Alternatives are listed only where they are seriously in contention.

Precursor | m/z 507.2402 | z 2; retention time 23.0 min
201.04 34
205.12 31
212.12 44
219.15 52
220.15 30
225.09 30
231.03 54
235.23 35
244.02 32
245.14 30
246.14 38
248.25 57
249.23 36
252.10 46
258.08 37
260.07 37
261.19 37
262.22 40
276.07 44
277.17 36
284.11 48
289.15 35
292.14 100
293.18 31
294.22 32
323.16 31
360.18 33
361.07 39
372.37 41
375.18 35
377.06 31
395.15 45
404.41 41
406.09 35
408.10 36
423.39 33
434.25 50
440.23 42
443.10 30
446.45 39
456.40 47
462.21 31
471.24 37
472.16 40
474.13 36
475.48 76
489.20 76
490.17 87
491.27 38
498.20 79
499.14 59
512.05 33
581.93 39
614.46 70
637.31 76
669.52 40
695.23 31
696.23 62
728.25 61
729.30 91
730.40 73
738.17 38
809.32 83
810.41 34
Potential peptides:
1. GM[+15.9949]ATLEGYR 98%
Molecular formula: C42H68N12O15S
Calculated mass: 1012.4648 Da
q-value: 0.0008
Species: Bacillus subtilis
Observed mass: 1012.466 Da
Ion assignments:
201.04 34 ?
205.12 31 b2
212.12 44 ?
219.15 52 ?
220.15 30 ?
225.09 30 ?
231.03 54 ?
235.23 35 ?
244.02 32 ?
245.14 30 ?
246.14 38 ?
248.25 57 ?
249.23 36 ?
252.10 46 ?
258.08 37 b3-H2O
260.07 37 ?
261.19 37 ?
262.22 40 ?
276.07 44 b3
277.17 36 ?
284.11 48 ?
289.15 35 ?
292.14 100 ?
293.18 31 ?
294.22 32 ?
323.16 31 ?
360.18 33 ?
361.07 39 ?
372.37 41 ?
375.18 35 ?
377.06 31 b4
395.15 45 y3
404.41 41 ?
406.09 35 ?
408.10 36 ?
423.39 33 ?
434.25 50 ?
440.23 42 ?
443.10 30 ?
446.45 39 ?
456.40 47 ?
462.21 31 ?
471.24 37 ?
472.16 40 ?
474.13 36 ?
475.48 76 ?
489.20 76 ?
490.17 87 b5
491.27 38 b5 13C
498.20 79 precursor-H2O++
499.14 59 ?
512.05 33 ?
581.93 39 ?
614.46 70 ?
637.31 76 y5
669.52 40 ?
695.23 31 ?
696.23 62 ?
728.25 61 ?
729.30 91 ?
730.40 73 ?
738.17 38 ?
809.32 83 y7
810.41 34 y7 13C

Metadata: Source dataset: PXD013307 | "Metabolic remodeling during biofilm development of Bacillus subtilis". Origin (species): Bacillus subtilis subsp. subtilis NCIB 3610 = ATCC 6051 = DSM 10. Experimental condition: strain: NCIB 3610; material: pellicle biofilm cells; time: 32 h. Protease for the digest: trypsin. These are HCD spectra. Fragment tolerance: 0.5 m/z.